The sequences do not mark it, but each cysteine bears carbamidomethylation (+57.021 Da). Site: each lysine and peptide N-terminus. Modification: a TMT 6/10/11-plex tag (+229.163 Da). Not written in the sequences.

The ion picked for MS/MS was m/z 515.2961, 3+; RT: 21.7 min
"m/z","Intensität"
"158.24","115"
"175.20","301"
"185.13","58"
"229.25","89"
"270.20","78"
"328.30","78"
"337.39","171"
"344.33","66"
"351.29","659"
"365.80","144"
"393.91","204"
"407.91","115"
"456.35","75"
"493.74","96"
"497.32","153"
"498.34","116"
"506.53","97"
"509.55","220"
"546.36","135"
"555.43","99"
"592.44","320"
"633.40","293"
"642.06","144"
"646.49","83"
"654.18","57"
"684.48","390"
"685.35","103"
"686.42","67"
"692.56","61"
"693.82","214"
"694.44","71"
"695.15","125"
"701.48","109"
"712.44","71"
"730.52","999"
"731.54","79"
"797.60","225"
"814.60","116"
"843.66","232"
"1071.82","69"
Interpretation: SRVEIPSGQVSR
Est. probability: 99%
Modified residues: only the fixed ones
Chemical formula: C62[13C]4H115N20[15N]O21
Monoisotopic mass: 1542.8681 Da
Precursor error: -1.1 ppm
Matched intensity: 71%
Bonds covered: 8 of 11
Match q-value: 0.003
Protein's organism: Mus musculus
Precursor neutral mass: 1542.866 Da
Order not fixed by the main ion series: S1-R2, V3-E4, G8-Q9
Matched peaks: 175.20 [y1]; 344.33 [y3-NH3]; 351.29 [b4^2]; 365.80 [y7^2]; 407.91 [b5^2]; 509.55 [p-H2O^3]; 546.36 [y5]; 555.43 [b3-NH3]; 592.44 [b9^2]; 633.40 [y6]; 642.06 [b10^2]; 684.48 [b4-NH3]; 685.35 [b4-NH3 isotope]; 701.48 [b4]; 712.44 [y7-H2O]; 730.52 [y7]; 731.54 [y7 isotope]; 797.60 [b5-NH3]; 814.60 [b5]; 843.66 [y8]; 1071.82 [y10]

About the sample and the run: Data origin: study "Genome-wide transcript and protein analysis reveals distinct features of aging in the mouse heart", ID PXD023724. The sample analysed here came from Mus musculus. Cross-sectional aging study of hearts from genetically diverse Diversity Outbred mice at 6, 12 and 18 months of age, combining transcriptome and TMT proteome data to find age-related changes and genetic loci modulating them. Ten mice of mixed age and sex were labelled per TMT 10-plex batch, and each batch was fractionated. Whole hearts lysed in SDS buffer, reduced/alkylated, methanol/chloroform precipitated, Lys-C/trypsin digested, TMT 10-plex labelled, basic reversed-phase fractionated into 24 fractions, LC-MS/MS on Orbitrap Fusion. Digestion protease: trypsin. Spectra were recorded on Orbitrap Fusion using CID fragmentation. Low-resolution MS/MS; allow 0.5 m/z on fragment masses.